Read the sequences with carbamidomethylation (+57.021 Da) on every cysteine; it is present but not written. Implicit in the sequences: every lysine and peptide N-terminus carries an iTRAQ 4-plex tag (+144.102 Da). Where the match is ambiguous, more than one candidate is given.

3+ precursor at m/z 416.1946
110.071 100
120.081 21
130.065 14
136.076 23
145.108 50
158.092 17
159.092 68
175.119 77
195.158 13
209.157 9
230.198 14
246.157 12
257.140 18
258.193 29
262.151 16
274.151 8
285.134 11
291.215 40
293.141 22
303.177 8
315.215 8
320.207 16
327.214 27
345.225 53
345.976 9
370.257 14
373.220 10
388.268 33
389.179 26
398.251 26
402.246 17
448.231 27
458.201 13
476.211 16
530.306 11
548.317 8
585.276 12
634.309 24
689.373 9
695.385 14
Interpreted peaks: 175.119 [y1], 262.151 [y2], 448.231 [y3], 634.309 [y4], 274.151 [b1], 389.179 [b2], 476.211 [b3], 158.092 [y1-NH3], 458.201 [b3-H2O], 246.157 [a1], 110.071 [imm. H], 159.092 [imm. W], 145.108 [tag ion]
Peptide matches:
1) EDSHWWSR (confidence 99%)
PTMs: only the fixed ones | Calculated monoisotopic mass: 1245.5649 Da | Matched intensity: 48% | Bond coverage: 7 of 7 | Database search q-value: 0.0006 | From protein: Mitochondrial inner membrane m-AAA protease component AFG3L2 (Afg3l2, Q8JZQ2) | Order taken from the database: none

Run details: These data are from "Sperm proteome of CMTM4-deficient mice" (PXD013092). The sample was obtained from Mus musculus. Protein cleavage by trypsin. MS/MS acquired on Q Exactive.